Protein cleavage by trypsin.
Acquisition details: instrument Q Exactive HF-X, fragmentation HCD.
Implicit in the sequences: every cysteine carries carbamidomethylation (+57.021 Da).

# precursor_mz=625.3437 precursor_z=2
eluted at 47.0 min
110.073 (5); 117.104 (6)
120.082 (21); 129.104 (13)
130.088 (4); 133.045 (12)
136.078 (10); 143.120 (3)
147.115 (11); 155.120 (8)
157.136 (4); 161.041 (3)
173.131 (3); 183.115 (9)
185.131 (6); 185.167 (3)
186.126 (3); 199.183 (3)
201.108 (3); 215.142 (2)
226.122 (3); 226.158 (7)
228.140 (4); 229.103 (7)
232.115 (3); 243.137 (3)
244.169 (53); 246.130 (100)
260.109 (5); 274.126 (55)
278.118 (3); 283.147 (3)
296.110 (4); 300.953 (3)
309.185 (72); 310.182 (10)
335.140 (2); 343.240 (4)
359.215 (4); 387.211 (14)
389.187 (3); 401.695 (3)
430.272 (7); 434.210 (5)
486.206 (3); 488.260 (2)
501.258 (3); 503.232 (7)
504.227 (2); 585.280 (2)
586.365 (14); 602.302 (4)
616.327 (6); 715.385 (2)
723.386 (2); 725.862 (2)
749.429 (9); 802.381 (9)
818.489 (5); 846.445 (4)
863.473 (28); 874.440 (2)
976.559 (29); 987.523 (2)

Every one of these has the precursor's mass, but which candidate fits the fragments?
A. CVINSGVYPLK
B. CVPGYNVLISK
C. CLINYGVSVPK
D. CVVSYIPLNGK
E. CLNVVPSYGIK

Choice C (CLINYGVSVPK). Matched ions (b and y): 2 for A, 2 for B, 11 for C, 2 for D and 3 for E.

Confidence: 99%
Fragment matches: y1-H2O at 129.10 | y1-NH3 at 130.09 | a1 at 133.05 | Imm-Y at 136.08 | y1 at 147.12 | y2-H2O at 226.16 | y2 at 244.17 | a2 at 246.13 | b2 at 274.13 | internal-NY at 278.12 | internal-NYG at 335.14 | y3 at 343.24 | a3 at 359.22 | b3 at 387.21 | y4 at 430.27 | internal-NYGV at 434.21 | b4 at 501.26 | y6 at 586.37 | y7 at 749.43 | y8-NH3 at 846.45 | y8 at 863.47 | y9 at 976.56